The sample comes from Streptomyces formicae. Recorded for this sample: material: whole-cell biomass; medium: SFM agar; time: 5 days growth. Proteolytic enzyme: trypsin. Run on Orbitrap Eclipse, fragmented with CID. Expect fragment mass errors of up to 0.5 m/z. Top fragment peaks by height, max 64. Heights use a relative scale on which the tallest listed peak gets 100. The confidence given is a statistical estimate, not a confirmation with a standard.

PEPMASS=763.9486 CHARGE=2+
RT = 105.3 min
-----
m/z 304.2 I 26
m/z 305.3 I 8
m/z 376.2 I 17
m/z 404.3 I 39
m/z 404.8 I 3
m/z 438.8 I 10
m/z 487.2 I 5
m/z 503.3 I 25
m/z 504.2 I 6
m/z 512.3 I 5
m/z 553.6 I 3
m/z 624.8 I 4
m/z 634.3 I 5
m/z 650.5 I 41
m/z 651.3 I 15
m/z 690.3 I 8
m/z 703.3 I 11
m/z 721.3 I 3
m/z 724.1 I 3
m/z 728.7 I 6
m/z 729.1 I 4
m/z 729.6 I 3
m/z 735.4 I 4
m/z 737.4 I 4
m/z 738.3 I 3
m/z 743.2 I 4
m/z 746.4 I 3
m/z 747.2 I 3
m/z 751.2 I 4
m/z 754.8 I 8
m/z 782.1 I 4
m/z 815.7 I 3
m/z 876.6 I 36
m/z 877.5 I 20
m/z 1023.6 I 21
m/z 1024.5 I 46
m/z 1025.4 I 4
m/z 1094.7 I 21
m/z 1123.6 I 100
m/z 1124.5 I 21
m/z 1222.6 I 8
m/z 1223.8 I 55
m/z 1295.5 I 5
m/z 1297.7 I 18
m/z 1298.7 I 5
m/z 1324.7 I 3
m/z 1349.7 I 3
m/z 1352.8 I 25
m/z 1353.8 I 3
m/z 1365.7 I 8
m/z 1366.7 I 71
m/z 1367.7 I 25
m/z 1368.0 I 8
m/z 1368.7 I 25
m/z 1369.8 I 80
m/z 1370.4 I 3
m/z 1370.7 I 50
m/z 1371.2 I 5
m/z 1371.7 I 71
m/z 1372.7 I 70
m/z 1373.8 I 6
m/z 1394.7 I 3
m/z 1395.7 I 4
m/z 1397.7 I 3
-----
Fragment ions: 304.2 is y2; 651.3 is y5; 877.5 is y7; 1024.5 is y8; 1123.6 is y9; 404.3 is b1; 503.3 is b2; 650.5 is b3; 876.6 is b5; 1023.6 is b6; 1094.7 is b7; 1223.8 is b8; 1352.8 is b9; 487.2 is y4-NH3; 634.3 is y5-NH3; 746.4 is y6-H2O; 376.2 is a1; 1025.4 is y8 M+1; 1124.5 is y9 M+1; 1353.8 is b9 M+1
Match: [TMTpro]-VVFLLFAEER
Confidence in the match: 99%
Modified residues: a TMTpro tag on the N-terminus
Elemental formula: C67[13C]7H116N14[15N]2O18
Error: -0.2 ppm
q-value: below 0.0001
Protein match: site-specific DNA-methyltransferase (adenine-specific) (KY5_6035, A0A291QHY2)
Position in protein: 318-327
Precursor neutral mass: 1525.883 Da